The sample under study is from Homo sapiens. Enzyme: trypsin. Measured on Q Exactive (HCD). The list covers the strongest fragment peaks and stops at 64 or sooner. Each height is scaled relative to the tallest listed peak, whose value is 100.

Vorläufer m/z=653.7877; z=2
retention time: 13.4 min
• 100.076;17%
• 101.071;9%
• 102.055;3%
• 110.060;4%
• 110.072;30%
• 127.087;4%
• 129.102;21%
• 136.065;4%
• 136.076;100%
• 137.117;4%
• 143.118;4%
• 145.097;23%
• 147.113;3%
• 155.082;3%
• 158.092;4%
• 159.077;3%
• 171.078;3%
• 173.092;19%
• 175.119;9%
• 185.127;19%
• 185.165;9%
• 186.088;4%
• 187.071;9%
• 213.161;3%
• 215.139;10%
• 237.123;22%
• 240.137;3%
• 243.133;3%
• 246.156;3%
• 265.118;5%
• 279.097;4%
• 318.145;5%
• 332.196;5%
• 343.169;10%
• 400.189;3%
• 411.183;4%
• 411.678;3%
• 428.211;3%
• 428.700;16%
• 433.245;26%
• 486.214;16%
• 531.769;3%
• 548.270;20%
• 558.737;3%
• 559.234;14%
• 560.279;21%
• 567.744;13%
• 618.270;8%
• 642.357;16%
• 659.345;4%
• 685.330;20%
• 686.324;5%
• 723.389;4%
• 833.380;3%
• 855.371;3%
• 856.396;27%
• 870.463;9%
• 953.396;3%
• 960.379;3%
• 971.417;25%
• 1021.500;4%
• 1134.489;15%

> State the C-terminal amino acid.
Arginine, R.

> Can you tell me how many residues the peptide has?
Its length is 11 residues.

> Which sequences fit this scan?
1. ATYDGNHDTFR[+10.0083] (high)

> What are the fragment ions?
136.076: imm Y, 110.072: imm H, 856.396: y7, 433.245: y3, 971.417: y8, 145.097: a2, 237.123: internal TY-CO, 548.270: y4, 685.330: y5, 185.127: y1, 173.092: b2, 486.214: y8++, 428.700: y7++, 1134.489: y9, 559.234: y9-NH3++, 567.744: y9++, 343.169: y5++, 618.270: y10++, 318.145: b3-H2O, 265.118: internal TY, 332.196: y2, 279.097: internal YD, 155.082: b2-H2O, 558.737: y9-H2O++, 400.189: y6++